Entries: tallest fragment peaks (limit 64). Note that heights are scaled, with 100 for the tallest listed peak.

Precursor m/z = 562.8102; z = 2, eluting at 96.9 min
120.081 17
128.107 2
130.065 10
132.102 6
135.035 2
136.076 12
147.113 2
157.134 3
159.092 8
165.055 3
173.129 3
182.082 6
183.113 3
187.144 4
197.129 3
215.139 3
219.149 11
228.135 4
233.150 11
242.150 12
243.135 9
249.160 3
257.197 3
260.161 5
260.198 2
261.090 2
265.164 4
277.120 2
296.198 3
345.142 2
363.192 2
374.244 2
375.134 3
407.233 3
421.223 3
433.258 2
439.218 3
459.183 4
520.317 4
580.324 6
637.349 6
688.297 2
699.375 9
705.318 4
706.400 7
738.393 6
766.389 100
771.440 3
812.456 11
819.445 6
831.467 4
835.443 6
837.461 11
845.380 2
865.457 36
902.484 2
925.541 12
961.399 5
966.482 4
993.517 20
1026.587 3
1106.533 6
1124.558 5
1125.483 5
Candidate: RIYFGEVQL
P(correct): 0.99
Not ruled out: -
Molecular formula: C53H81N13O14
Monoisotopic mass: 1123.6026 Da
Precursor mass error: +2.9 ppm
Share of listed intensity explained: 54%
From protein: Autophagy-related protein 13 (ATG13, O75143)
Species: Homo sapiens
Precursor neutral mass: 1123.606 Da
Order not fixed by the main ion series: R1-Y3
Peak labels:
- 120.081: imm. F
- 132.102: y1
- 136.076: imm. Y
- 228.135: int VQ
- 242.150: y2-18
- 243.135: y2-17
- 260.161: y2
- 433.258: b3
- 580.324: b4
- 637.349: b5
- 738.393: a6
- 766.389: b6
- 837.461: a7
- 865.457: b7
- 993.517: b8
Further peaks fit a co-eluting peptide: VTIIFIYEK (2+, m/z 563.33): y1 147.113, y3 439.218, y5 699.375, y6 812.456, y7 925.541, y8 1026.587

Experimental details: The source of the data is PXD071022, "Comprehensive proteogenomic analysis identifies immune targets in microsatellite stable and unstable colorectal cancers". Source species: Homo sapiens. Sample details: material: primary tumor tissue (colon); clinical group: gastrointestinal stromal tumor; extract: HLA class I peptides (W6/32 immunoprecipitation). There was no protease digestion in this experiment. Acquisition was done on Orbitrap Ascend.